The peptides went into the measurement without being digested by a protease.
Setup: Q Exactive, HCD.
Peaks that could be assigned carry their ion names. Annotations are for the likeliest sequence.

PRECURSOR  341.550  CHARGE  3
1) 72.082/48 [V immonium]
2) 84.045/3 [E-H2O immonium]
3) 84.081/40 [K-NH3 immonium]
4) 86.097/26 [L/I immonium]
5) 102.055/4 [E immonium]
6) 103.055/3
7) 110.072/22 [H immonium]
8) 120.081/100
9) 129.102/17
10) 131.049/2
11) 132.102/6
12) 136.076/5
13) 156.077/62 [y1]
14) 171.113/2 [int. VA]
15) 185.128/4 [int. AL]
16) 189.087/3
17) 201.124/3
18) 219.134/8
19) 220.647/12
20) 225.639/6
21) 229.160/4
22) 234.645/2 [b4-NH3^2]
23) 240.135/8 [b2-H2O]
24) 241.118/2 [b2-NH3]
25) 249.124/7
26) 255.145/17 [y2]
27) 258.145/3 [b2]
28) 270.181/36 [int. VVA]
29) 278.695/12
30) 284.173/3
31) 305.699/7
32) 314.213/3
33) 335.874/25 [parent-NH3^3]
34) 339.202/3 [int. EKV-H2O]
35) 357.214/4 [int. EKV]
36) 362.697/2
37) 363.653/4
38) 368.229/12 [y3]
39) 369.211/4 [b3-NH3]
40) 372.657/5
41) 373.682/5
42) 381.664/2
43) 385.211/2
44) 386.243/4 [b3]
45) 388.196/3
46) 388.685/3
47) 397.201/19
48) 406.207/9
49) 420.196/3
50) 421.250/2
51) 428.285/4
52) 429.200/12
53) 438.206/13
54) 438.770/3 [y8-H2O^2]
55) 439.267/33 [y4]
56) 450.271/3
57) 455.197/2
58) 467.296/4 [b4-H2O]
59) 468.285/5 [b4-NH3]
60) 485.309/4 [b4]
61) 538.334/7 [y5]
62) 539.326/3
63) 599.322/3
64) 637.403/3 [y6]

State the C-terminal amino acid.
H, that is, histidine.

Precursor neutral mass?
Result 1021.628 Da; calc: (m/z − 1.00728) × 3.

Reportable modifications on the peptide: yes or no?
Nope.

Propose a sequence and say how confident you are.
KEKVVALVH (very strong, 99%)